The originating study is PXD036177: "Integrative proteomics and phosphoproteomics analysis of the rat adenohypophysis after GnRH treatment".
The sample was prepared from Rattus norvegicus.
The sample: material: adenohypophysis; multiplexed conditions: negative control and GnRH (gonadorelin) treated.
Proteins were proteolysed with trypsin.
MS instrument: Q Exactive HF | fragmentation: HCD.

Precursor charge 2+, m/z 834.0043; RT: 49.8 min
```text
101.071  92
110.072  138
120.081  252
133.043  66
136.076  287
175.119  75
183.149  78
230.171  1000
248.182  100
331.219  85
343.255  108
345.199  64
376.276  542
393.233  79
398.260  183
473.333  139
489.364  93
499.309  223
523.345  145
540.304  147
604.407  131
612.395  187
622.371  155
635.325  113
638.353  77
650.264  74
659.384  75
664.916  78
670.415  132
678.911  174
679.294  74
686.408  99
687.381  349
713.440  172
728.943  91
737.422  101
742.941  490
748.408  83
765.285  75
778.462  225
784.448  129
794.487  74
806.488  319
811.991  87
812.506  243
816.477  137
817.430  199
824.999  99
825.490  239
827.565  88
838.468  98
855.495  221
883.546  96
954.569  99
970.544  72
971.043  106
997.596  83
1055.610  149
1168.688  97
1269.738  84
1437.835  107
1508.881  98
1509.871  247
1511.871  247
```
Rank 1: (+229.16)-PATLTVANFFK(+229.16) (99%)
Chemical formula: C74[13C]8H129N15[15N]2O19; Calculated monoisotopic mass: 1665.9860 Da; Precursor error: +4.8 ppm; Matched intensity: 44%; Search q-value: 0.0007; Precursor neutral mass: 1665.994 Da; Order not fixed by the main ion series: P1-A2
Fragment matches: 120.081 (imm(F)), 230.171 (cleaved tag), 376.276 (y1), 398.260 (b2), 499.309 (b3), 523.345 (y2), 612.395 (b4), 670.415 (y3), 713.440 (b5), 784.448 (y4), 794.487 (b6-H2O), 812.506 (b6), 824.999 (precursor-H2O^2+), 825.490 (precursor-NH3^2+), 838.468 (y5-NH3), 855.495 (y5), 883.546 (b7), 954.569 (y6), 997.596 (b8), 1055.610 (y7), 1168.688 (y8), 1269.738 (y9)